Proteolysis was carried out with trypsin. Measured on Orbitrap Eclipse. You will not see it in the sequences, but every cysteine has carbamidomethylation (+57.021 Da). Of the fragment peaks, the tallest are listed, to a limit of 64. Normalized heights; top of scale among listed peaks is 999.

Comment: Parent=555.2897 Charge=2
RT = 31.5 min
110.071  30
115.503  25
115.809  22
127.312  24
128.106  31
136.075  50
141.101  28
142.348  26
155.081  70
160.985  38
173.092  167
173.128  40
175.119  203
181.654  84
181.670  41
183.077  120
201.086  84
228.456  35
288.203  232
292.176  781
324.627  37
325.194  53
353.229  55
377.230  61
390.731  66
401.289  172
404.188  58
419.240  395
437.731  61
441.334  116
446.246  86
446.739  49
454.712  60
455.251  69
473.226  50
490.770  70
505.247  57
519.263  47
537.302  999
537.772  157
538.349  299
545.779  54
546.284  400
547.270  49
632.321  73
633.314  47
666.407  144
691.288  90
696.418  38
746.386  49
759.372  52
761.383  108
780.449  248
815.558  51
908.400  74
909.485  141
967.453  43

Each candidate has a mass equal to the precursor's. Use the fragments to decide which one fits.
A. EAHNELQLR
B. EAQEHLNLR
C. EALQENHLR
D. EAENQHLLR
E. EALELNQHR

Option: D; peptide: EAENQHLLR. Matched b and y fragment ions: 6 for A, 6 for B, 6 for C, 11 for D and 5 for E.

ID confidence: very strong
Ions assigned: Imm-H 110.07; a2 173.09; y1 175.12; b2-H2O 183.08; b2 201.09; y2 288.20; y5-NH3++ 325.19; y6++ 390.73; y3 401.29; y7-H2O++ 446.25; y7-NH3++ 446.74; y7++ 455.25; y8++ 490.77; y4 538.35; parent-H2O++ 546.28; y5 666.41; b6-H2O 691.29; y6 780.45; y7 909.49